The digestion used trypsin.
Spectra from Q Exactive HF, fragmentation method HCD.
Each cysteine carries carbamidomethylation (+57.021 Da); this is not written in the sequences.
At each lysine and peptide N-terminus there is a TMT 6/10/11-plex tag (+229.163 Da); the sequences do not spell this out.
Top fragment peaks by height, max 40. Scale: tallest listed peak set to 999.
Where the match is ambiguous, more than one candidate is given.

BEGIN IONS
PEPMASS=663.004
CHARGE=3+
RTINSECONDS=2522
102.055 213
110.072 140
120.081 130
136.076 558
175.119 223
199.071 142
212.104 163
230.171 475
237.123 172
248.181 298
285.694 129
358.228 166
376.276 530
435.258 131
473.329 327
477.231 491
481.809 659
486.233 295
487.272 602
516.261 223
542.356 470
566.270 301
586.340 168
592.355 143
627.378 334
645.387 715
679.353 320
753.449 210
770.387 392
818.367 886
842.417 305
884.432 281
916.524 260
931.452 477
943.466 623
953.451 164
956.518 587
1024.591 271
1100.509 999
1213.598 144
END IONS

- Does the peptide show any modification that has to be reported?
  No.

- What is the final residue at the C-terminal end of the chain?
  Arginine, R.

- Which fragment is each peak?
  175.119 (y1 +R), 566.270 (y4 +NYN), 679.353 (y5 +I), 842.417 (y6 +Y), 943.466 (y7 +T), 358.228 (b1 +Q), 818.367 (b5), 931.452 (b6 +L), 136.076 (imm. Y), 230.171 (intact tag)

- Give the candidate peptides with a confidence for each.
  QCQGDLITYINYNR
Certainty: 99%

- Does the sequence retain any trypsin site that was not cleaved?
  None.

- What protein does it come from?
  Plasmalemma vesicle-associated protein (Plvap, Q9WV78), residues 117 to 130.

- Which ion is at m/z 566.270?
  Assignment for m/z 566.270: y4, i.e. the last 4 residues (NYNR), charge 1+.

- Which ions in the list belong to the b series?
  b1, b5 and b6.